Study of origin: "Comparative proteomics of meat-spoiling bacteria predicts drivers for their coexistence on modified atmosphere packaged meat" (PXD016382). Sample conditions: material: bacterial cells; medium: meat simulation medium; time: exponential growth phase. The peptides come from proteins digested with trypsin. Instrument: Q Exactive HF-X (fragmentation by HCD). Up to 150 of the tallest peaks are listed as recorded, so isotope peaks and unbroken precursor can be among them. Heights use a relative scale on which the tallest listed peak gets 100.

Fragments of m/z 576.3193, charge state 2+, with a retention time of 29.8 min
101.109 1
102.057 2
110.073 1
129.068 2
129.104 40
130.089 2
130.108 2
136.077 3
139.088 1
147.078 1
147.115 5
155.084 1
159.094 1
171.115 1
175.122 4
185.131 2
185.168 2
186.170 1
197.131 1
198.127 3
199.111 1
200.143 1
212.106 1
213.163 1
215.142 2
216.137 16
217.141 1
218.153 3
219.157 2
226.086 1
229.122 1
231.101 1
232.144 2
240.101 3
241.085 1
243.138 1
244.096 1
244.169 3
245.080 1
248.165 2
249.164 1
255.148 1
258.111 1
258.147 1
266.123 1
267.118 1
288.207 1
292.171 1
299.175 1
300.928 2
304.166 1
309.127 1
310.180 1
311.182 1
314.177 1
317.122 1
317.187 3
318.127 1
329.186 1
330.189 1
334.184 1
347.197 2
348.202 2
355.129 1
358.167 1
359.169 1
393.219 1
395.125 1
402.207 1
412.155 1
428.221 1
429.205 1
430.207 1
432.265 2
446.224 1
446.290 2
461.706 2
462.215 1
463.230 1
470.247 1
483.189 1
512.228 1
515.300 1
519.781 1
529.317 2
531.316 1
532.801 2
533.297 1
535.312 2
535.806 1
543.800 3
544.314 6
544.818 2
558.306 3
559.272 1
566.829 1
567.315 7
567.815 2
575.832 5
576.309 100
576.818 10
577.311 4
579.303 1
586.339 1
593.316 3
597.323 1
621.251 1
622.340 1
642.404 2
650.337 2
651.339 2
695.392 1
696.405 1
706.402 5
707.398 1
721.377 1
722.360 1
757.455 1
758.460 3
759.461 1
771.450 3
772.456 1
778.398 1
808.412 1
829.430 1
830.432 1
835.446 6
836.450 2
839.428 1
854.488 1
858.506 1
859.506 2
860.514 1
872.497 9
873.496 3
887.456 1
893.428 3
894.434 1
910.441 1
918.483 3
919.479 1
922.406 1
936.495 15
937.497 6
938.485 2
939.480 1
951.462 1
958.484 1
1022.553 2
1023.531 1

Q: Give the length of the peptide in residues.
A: 10 residues in total.

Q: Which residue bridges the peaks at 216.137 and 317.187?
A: The spacing of 101.050 matches threonine (T), whose residue mass is 101.048.

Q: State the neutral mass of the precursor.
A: 1150.624 Da; that is (m/z − 1.00728) times 2.

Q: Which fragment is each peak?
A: y1 (175.122), y2 (288.207), y5 (593.316), y6 (706.402), y7 (835.446), y8 (936.495), y9++ (532.801), b2 (216.137), b3 (317.187), y5-CH4SO (529.317), y6-CH4SO (642.404), y7-CH4SO (771.450), y8-CH4SO (872.497), y8-H2O (918.483), b2-H2O (198.127), b2-NH3 (199.111), b3-H2O (299.175), b4-H2O (428.221), b4-NH3 (429.205), precursor-CH4SO++ (544.314), precursor-H2O++ (567.315), immonium K (101.109), immonium E (102.057), b2 iso1 (217.141), precursor-CH4SO++ iso1 (544.818), precursor-H2O++ iso1 (567.815), y7-CH4SO iso1 (772.456), y7 iso1 (836.450), y8-CH4SO iso1 (873.496), y8-H2O iso1 (919.479), y8 iso1 (937.497)

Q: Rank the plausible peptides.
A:
#1 SKTEIM[+15.9949]SALR [firm]

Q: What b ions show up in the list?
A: b2 and b3.

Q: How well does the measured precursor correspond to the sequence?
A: Using the theoretical m/z of 576.3081, one obtains an error of +19.5 ppm.

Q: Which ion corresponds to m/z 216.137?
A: The peak at m/z 216.137 belongs to b2, i.e. the first 2 residues (SK), charge 1+.